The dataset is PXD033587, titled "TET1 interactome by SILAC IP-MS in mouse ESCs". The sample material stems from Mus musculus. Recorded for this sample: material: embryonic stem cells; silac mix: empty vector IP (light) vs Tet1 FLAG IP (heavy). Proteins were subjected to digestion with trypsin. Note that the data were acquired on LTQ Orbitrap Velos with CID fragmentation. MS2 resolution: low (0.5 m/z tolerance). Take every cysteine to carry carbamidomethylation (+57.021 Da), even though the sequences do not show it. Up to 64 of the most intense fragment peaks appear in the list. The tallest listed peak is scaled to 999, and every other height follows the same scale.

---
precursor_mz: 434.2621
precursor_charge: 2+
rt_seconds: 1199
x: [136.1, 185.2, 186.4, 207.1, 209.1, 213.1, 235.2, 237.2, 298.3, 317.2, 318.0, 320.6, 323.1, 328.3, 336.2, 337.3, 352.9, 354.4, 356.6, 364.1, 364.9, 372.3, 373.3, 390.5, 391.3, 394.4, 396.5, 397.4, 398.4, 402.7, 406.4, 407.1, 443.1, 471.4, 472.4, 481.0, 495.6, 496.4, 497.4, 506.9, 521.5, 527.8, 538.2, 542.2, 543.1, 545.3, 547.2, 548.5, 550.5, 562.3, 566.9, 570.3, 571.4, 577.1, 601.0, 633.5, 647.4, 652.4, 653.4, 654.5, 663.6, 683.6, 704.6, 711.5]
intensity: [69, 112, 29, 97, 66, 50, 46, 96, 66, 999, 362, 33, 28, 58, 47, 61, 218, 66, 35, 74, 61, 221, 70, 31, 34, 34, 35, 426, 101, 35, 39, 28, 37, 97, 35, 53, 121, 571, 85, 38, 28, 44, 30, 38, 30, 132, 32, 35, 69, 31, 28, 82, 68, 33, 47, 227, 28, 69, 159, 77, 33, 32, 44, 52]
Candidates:
- YAHVVLR(+10) (0.99)
Modifications: a heavy SILAC label on R7
Formula: C34[13C]6H64N8[15N]4O9
Mass error: +10.9 ppm
Share of listed intensity explained: 56%
Cleavages seen: 6 of 6
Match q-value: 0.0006
Neutral mass: 866.510 Da
Order taken from the database: none
Fragment assignments: 317.2 [y5^2] | 496.4 [y4] | 397.4 [y3] | 633.5 [y5] | 372.3 [b3] | 352.9 [y6^2] | 185.2 [y1] | 398.4 [y3+i] | 207.1 [a2] | 471.4 [b4] | 497.4 [y4+i] | 570.3 [b5] | 373.3 [b3+i] | 298.3 [y2] | 235.2 [b2] | 472.4 [b4+i] | 683.6 [b6]